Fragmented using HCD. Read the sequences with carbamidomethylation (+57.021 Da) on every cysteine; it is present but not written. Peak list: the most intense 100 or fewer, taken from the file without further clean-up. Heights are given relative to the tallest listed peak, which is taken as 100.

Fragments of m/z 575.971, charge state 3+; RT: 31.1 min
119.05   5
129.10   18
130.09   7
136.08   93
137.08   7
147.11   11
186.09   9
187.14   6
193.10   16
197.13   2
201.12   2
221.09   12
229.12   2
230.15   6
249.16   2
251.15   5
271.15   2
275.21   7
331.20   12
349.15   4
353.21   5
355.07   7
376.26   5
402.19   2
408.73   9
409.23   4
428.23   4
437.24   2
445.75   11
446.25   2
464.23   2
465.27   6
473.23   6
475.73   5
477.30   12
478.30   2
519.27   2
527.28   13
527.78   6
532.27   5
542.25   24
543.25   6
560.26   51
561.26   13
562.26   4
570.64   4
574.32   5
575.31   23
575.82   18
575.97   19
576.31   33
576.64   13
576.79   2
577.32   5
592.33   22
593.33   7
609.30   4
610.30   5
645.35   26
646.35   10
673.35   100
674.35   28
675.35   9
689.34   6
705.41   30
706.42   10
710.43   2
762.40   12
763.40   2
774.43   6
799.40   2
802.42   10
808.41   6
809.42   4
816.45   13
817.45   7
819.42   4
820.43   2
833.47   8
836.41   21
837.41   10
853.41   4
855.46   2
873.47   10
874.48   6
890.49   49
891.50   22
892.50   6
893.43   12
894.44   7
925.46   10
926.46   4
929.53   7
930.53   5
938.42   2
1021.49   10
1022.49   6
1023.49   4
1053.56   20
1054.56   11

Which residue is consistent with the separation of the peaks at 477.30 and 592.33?
With a residue mass of 115.03, aspartate (D) matches the gap of 115.03.

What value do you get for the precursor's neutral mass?
1724.891 Da, found by subtracting 1.00728 from the m/z and multiplying the difference by 3.

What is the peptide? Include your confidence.
RNMASLYGQLDTTKK
P(correct): 99%

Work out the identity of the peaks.
y1 (147.11), y2 (275.21), y3 (376.26), y4 (477.30), y5 (592.33), y6 (705.41), y6^2 (353.21), y7 (833.47), y8 (890.49), y8^2 (445.75), y9 (1053.56), y9^2 (527.28), b2 (271.15), b3 (402.19), b4 (473.23), b5 (560.26), b6 (673.35), b7 (836.41), b8 (893.43), b9 (1021.49), y1-H2O (129.10), y1-NH3 (130.09), y4-H2O^2 (230.15), y5-H2O (574.32), y7-NH3 (816.45), y7-NH3^2 (408.73), y8-NH3 (873.47), y8-NH3^2 (437.24), b5-H2O (542.25), a5 (532.27), a6 (645.35), a7 (808.41), parent^3 (575.97), internal-GQ (186.09), internal-YG-CO (193.10), internal-SL (201.12), internal-YG (221.09), internal-LD (229.12), internal-TTK (331.20), internal-YGQ (349.15), imm Y (136.08), imm Y iso1 (137.08), y7-NH3^2 iso1 (409.23), y4 iso1 (478.30), y9^2 iso1 (527.78), b5-H2O iso1 (543.25), b5 iso1 (561.26), b5 iso2 (562.26), parent^3 iso1 (576.31), parent^3 iso2 (576.64), y5 iso1 (593.33), a6 iso1 (646.35), b6 iso1 (674.35), b6 iso2 (675.35), y6 iso1 (706.42), a7 iso1 (809.42), y7-NH3 iso1 (817.45), b7 iso1 (837.41), y8-NH3 iso1 (874.48), y8 iso1 (891.50), y8 iso2 (892.50), b8 iso1 (894.44), b9 iso1 (1022.49), b9 iso2 (1023.49), y9 iso1 (1054.56)

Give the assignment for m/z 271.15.
The ion b2 accounts for m/z 271.15: the first 2 residues (RN), charge 1+.

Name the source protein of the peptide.
Netrin-G1 (NTNG1, Q9Y2I2), residues 238 to 252.